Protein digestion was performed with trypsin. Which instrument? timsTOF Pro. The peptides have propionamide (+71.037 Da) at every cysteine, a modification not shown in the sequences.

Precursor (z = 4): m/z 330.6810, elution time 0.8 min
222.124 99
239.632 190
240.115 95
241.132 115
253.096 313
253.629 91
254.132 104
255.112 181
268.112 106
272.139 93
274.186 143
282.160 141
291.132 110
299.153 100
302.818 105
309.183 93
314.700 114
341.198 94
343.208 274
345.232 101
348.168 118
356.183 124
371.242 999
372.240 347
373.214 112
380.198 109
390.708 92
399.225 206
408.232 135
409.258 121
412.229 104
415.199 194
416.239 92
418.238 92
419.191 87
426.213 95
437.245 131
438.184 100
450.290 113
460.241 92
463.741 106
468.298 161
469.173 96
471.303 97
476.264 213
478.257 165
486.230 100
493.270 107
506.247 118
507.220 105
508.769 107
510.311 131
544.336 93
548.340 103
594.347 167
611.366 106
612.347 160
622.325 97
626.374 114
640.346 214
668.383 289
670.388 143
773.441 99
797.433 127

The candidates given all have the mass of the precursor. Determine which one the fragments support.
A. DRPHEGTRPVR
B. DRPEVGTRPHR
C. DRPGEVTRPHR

Best fit: A
b and y ions matched in the spectrum: 8 for A, 3 for B and 3 for C.

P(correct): 99%
Ion assignments: 253.629: b4²⁺ | 255.112: b2-NH3 | 272.139: b2 | 274.186: y2 | 314.700: y5²⁺ | 341.198: a3 | 343.208: y6²⁺ | 371.242: y3 | 412.229: int(GTRP) | 476.264: y8²⁺ | 478.257: a4 | 506.247: b4 | 510.311: y4-NH3 | 611.366: y5-NH3 | 668.383: y6-NH3 | 797.433: y7-NH3